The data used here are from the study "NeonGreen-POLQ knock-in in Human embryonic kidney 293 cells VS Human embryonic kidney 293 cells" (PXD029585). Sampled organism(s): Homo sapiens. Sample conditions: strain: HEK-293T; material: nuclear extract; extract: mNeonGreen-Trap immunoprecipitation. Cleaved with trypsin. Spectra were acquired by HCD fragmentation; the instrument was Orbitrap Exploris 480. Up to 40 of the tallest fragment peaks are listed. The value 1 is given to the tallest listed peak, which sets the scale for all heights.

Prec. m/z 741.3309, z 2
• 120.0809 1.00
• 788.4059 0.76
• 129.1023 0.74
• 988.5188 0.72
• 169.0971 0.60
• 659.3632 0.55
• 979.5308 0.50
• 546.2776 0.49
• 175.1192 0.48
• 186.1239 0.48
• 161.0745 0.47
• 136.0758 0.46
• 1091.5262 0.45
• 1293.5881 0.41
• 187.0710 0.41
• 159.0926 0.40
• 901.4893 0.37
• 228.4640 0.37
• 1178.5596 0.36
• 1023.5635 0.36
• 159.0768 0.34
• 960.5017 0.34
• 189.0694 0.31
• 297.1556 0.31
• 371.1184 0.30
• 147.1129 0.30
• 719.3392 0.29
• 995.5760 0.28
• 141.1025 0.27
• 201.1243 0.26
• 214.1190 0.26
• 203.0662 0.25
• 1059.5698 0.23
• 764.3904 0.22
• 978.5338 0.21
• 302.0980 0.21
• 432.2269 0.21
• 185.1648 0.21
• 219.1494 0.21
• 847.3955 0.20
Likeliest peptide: GMDSCSLEIANWR (99%)
Calculated monoisotopic mass: 1480.6439 Da
Precursor error: +2.3 ppm
Backbone bonds with an ion: 9 of 12
From protein: Kinesin-like protein KIF22 (KIF22, Q14807)
Residues: 68-80
Stretches of unproven order: G1-M2, A10-W12
Fragment assignments: y1 (175.1192), y4 (546.2776), y5 (659.3632), y6 (788.4059), y7 (901.4893), y8 (988.5188), y9 (1091.5262), y10 (1178.5596), y11 (1293.5881), b2 (189.0694), a2 (161.0745), Imm-W (159.0926)